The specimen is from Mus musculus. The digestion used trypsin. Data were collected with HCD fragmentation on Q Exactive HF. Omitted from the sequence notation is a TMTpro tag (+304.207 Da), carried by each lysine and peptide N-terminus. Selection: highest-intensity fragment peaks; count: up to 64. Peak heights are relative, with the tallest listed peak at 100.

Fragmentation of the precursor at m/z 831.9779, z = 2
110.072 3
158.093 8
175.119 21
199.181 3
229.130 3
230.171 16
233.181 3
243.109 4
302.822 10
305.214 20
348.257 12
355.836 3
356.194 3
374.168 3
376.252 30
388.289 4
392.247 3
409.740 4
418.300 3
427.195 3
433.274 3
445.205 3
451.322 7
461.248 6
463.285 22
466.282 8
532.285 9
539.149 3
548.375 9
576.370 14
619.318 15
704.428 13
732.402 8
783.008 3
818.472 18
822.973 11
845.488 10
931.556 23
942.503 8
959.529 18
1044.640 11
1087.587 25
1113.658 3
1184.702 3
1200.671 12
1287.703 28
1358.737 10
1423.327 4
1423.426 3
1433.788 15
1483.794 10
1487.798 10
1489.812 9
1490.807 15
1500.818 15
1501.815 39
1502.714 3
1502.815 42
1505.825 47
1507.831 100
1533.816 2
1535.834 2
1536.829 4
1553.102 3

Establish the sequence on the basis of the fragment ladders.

With m/z 831.9779 and charge 2+, the precursor has a neutral mass of 1661.941 Da.

y ions read from the C-terminal end; the starting point is water plus a proton (19.018):
y1 175.119: +156.101 = R
y ion 461.248: +286.129 = residues not identified by this step
y ion 532.285: +71.037 = A
y ion 619.318: +87.033 = S
y ion 732.402: +113.084 = L/I
y ion 845.488: +113.086 = L/I
y ion 959.529: +114.041 = N
y ion 1087.587: +128.058 = Q
y ion 1200.671: +113.084 = L/I
y ion 1287.703: +87.032 = S
MH+ exceeds the last y ion by 375.25, corresponding to A with the terminal +304.21

With a proton (1.007) as the starting point, the b ladder from the N-terminus reads:
b1 376.252: +375.245 = A with the terminal +304.21
b2 463.285: +87.033 = S
b3 576.370: +113.085 = L/I
b4 704.428: +128.058 = Q
b5 818.472: +114.044 = N
b6 931.556: +113.084 = L/I
b7 1044.640: +113.084 = L/I

Together the steps give ASLQNLLSA[gap 286.129]R, with each open stretch written as its mass. Mass does not tell L from I, so L stands for either.

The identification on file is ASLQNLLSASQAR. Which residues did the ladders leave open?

- SQA: calculated 286.128, observed 286.129
The whole peptide comes to 1661.939 Da, against 1661.941 measured.

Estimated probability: 99%
Peak assignments: 158.093 (y1-NH3), 175.119 (y1), 229.130 (y2-NH3), 243.109 (int QN), 305.214 (cleaved tag), 348.257 (a1), 356.194 (int LQN), 374.168 (int SASQ), 376.252 (b1), 461.248 (y4), 463.285 (b2), 532.285 (y5), 548.375 (a3), 576.370 (b3), 619.318 (y6), 704.428 (b4), 732.402 (y7), 818.472 (b5), 822.973 (precursor-H2O 2+), 845.488 (y8), 931.556 (b6), 942.503 (y9-NH3), 959.529 (y9), 1044.640 (b7), 1087.587 (y10), 1113.658 (b8-H2O), 1184.702 (b9-H2O), 1200.671 (y11), 1287.703 (y12)